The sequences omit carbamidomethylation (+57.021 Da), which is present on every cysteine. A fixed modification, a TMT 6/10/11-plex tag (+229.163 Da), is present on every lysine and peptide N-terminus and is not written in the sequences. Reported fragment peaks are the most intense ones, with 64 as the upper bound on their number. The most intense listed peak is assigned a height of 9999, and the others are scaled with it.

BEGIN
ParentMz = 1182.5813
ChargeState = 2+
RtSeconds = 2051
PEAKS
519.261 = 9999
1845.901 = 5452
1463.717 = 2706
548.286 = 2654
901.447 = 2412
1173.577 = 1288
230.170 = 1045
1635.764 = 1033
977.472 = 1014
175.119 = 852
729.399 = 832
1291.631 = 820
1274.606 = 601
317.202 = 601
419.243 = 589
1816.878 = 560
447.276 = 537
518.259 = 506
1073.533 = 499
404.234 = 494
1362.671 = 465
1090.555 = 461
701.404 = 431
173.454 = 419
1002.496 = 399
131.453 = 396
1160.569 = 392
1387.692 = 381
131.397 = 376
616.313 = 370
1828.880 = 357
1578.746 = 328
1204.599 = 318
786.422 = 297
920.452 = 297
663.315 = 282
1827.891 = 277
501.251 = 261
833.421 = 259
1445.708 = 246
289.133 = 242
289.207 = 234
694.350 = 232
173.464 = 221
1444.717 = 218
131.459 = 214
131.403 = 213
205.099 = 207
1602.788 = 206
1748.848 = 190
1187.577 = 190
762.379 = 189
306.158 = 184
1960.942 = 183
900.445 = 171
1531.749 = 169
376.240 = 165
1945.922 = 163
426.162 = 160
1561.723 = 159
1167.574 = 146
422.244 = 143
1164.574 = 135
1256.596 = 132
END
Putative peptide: SSDPLGDTASNLGSAVDELMR, 0.99
PTMs: only the fixed ones; Chemical formula: C94[13C]4H163N26[15N]O38S; Monoisotopic mass: 2363.1478 Da; Precursor error: +0.1 ppm; Intensity explained: 91%; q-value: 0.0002
Assigned peaks:
- y1, 175.119
- y2, 306.158
- y3, 419.243
- y4, 548.286
- y5, 663.315
- y6, 762.379
- y7, 833.421
- y8, 920.452
- y9, 977.472
- y10, 1090.555
- y11, 1204.599
- y12, 1291.631
- y13, 1362.671
- y14, 1463.717
- y15, 1578.746
- y16, 1635.764
- y17, 1748.848
- y18, 1845.901
- y19, 1960.942
- b1, 317.202
- b2, 404.234
- b3, 519.261
- b4, 616.313
- b5, 729.399
- b6, 786.422
- b7, 901.447
- b8, 1002.496
- b9, 1073.533
- b10, 1160.569
- b11, 1274.606
- b12, 1387.692
- b13, 1444.717
- b14, 1531.749
- b15, 1602.788
- b17, 1816.878
- b18, 1945.922
- y2-NH3, 289.133
- y11-NH3, 1187.577
- y14-H2O, 1445.708
- y15-NH3, 1561.723
- y18-H2O, 1827.891
- y18-NH3, 1828.880
- b3-H2O, 501.251
- b11-H2O, 1256.596
- a1, 289.207
- a2, 376.240
- a5, 701.404
- parent-H2O++, 1173.577
- whole tag, 230.170

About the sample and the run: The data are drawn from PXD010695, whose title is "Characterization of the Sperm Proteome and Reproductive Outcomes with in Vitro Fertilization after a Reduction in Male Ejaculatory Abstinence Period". This one is from Homo sapiens. Conditions of this sample: material: sperm from semen; clinical group: normal. Proteins were cut into peptides with trypsin. Fragmentation by HCD; spectra measured on Orbitrap Fusion.